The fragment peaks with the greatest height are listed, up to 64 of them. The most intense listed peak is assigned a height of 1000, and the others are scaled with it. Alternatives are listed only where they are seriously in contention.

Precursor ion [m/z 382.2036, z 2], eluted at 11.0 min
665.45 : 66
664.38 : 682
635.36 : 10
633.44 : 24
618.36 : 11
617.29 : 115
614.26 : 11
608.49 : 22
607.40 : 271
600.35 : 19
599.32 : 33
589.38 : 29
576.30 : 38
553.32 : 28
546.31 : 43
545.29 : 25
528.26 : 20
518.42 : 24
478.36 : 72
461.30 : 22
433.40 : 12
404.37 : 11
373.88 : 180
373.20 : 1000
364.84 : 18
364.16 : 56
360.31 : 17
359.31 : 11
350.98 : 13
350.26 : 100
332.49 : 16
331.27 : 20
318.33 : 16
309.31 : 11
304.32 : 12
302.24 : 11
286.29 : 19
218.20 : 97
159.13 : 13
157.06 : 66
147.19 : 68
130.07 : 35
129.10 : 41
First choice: VGEM[Oxidation]IAK
P(correct): 0.99
Lower-ranked matches: none close
Mass error: -2.5 ppm; Explained intensity: 77%; Bond coverage: 6 of 6; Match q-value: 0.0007; Protein's organism: Bacteroides thetaiotaomicron; Precursor neutral mass: 762.393 Da; Order not shown by the fragments: none
Ion assignments: {"y(1)": 147.19, "y(2)": 218.20, "y(3)": 331.27, "y(4)": 478.36, "y(5)": 607.40, "y(6)": 664.38, "b(2)": 157.06, "b(5)": 546.31, "b(6)": 617.29, "y(4)-NH3": 461.30, "b(5)-H2O": 528.26, "b(6)-H2O": 599.32, "prec-H2O++": 373.20, "y(5) iso1": 608.49, "b(6) iso1": 618.36, "y(6) iso1": 665.45}

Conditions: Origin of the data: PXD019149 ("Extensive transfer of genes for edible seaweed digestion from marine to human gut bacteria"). In terms of species, the sample is from Bacteroides thetaiotaomicron. The sample: strain: 3731. Enzyme: trypsin. Mass spectrometer: LTQ Orbitrap Classic. Fragmentation method: CID. The fragment scans are low resolution (about ±0.5 m/z).